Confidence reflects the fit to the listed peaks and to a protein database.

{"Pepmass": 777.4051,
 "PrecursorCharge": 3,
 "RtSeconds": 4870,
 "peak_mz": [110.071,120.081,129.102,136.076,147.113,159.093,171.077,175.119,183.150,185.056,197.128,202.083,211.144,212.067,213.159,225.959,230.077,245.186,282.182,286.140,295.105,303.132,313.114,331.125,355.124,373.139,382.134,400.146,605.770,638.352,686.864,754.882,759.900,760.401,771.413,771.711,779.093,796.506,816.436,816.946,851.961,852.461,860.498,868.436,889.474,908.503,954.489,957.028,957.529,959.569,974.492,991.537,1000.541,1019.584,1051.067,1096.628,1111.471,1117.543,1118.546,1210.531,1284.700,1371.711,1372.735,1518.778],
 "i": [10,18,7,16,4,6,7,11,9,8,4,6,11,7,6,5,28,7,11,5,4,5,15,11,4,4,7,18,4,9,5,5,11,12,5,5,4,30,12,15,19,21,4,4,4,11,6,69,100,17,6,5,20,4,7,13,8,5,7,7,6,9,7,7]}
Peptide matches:
- DNTSPLALFSGMHYPLAQLVR (0.99)
Molecular formula: C105H164N28O30S | Precursor error: +2.0 ppm | Share of listed intensity explained: 75% | Measured neutral mass: 2329.193 Da
Peak assignments:
110.071: imm H
120.081: imm F
136.076: imm Y
175.119: y1
183.150: int. PL-CO
202.083: a2
211.144: int. PL
212.067: b2-H2O
213.159: int. LV
230.077: b2
282.182: int. PLA
286.140: int. TSP
303.132: a3
313.114: b3-H2O
331.125: b3
400.146: b4-H2O
759.900: y13^2
760.401: y13^2 isotope
796.506: y7
816.436: y14^2
851.961: y15^2
852.461: y15^2 isotope
908.503: y16^2
957.028: y17^2
957.529: y17^2 isotope
959.569: y8
991.537: y18-H2O^2
1000.541: y18^2
1051.067: y19^2
1096.628: y9
1284.700: y11
1371.711: y12
1518.778: y13

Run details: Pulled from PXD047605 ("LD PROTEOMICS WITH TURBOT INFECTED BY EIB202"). The sample material stems from Scophthalmus maximus. Proteolysis was carried out with trypsin. Which instrument and fragmentation? Q Exactive HF and HCD.